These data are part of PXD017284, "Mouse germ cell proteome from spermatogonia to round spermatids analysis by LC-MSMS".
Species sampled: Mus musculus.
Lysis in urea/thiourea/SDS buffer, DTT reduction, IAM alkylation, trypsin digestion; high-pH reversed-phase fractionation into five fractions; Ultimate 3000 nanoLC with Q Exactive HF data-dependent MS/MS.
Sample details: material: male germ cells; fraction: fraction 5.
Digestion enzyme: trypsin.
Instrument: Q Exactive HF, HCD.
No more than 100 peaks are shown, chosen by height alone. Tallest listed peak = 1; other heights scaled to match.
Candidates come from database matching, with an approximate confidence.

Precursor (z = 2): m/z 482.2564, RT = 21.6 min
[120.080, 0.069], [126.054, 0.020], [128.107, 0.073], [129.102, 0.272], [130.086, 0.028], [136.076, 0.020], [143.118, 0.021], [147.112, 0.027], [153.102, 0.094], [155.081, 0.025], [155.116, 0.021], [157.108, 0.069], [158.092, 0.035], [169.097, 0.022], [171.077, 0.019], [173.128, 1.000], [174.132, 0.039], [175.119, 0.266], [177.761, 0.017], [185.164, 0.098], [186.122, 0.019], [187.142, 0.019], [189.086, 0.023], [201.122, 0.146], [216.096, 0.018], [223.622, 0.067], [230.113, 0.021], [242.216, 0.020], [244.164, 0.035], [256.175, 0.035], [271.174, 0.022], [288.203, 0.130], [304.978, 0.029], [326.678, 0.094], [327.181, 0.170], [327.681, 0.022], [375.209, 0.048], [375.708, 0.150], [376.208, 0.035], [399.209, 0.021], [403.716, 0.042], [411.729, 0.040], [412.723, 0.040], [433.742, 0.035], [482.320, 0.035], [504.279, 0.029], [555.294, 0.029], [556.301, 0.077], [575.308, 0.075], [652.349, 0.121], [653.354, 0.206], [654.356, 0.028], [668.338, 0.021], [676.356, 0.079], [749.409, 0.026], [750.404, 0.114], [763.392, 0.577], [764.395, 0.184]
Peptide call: TVSTASELR
Probability correct: 99%
Lower-ranked matches: none in contention
Mods: none
Chemical formula: C39H70N12O16
Calculated mass: 962.5033 Da
Intensity explained: 53%
Cleavages seen: 6 of 8
Source protein: Syndetin (Vps50, Q8CI71)
Location: 769-777
Species: Mus musculus
Precursor neutral mass: 962.498 Da
Order not shown by the fragments: T1-V2, S6-E7
Fragment assignments:
175.119 → y1
288.203 → y2
504.279 → y4
575.308 → y5
676.356 → y6
763.392 → y7
201.122 → b2
157.108 → y1-H2O
158.092 → y1-NH3
271.174 → y2-NH3
173.128 → a2
171.077 → ST-H2O internal
189.086 → ST internal
174.132 → a2 isotope
764.395 → y7 isotope